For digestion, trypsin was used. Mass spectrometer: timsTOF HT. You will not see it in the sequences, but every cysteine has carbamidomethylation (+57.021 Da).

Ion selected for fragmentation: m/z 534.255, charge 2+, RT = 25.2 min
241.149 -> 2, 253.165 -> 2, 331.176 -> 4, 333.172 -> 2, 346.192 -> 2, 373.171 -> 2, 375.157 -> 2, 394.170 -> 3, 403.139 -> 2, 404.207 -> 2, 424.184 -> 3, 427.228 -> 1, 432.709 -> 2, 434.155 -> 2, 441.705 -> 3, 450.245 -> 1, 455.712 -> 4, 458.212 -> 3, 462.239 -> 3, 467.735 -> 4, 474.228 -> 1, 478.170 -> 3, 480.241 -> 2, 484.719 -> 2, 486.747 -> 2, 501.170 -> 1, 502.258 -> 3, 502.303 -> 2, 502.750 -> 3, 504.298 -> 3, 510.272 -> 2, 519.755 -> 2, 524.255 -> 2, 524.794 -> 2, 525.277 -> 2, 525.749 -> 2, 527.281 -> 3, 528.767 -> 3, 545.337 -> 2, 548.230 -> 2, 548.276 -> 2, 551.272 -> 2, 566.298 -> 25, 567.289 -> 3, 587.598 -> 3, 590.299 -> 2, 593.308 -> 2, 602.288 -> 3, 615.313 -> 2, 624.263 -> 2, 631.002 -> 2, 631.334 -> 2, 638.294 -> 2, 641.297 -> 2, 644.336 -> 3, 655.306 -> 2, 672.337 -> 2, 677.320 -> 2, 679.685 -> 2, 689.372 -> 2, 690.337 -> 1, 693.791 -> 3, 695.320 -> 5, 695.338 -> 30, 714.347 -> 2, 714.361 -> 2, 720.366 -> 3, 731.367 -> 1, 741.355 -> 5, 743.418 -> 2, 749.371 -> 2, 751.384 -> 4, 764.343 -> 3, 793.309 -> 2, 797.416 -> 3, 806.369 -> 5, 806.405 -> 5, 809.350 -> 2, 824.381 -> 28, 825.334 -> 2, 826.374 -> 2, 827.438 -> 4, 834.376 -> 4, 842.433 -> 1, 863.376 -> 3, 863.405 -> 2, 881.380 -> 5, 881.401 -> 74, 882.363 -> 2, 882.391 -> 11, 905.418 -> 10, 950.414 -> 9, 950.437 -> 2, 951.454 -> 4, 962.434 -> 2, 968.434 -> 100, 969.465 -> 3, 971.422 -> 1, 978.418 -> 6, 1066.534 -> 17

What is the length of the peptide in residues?
Peptide length = 9 residues.

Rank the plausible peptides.
VSGEEIRYD
Estimated confidence: secure
Alternative assignments: n/a

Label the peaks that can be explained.
373.171: b4, 467.735: b8(2+), 484.719: y8(2+), 525.749: parent-17(2+), 548.276: y4-18, 566.298: y4, 677.320: y5-18, 695.338: y5, 806.369: y6-18, 824.381: y6, 881.401: y7, 950.414: y8-18, 968.434: y8

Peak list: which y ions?
y4, y5, y6, y7 and y8.

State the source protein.
PorT family protein (D1631_04270, A0A3M7TJU0), residues 183 to 191; number of other genes with the same peptide: 1.

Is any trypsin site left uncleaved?
Missed sites: 1, after R7.